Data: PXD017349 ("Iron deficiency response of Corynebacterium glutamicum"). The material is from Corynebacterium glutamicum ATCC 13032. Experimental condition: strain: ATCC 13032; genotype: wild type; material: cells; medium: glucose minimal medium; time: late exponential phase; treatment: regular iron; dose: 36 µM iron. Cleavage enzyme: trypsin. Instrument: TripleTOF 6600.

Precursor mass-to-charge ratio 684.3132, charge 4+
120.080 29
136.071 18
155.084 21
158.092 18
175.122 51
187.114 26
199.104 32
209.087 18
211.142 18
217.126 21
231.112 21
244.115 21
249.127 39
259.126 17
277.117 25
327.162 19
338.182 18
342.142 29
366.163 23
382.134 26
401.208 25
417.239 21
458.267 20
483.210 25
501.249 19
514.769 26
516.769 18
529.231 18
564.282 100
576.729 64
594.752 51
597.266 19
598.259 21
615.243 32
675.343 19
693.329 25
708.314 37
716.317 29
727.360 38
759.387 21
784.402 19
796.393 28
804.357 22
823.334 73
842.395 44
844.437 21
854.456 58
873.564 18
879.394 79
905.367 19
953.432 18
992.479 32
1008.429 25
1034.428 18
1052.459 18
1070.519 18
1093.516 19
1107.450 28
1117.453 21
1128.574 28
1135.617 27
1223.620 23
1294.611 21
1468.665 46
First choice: EPNDNRDPNTIPEDERDYFLER
Chance of being right: 0.90
Modifications: none
Formula: C115H172N34O44
Monoisotopic mass: 2733.2267 Da
Precursor mass error: -1.1 ppm
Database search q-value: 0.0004
Observed mass: 2733.224 Da
Annotation: immonium F at 120.080 | y1-NH3 at 158.092 | y1 at 175.122 | a2 at 199.104 | y3 at 417.239 | y8^2 at 564.282 | b6-H2O at 708.314 | b14^2 at 804.357 | b7-H2O at 823.334 | y6 at 842.395 | b9-H2O at 1034.428 | b9 at 1052.459 | y21-NH3^2 at 1294.611 | y11 at 1468.665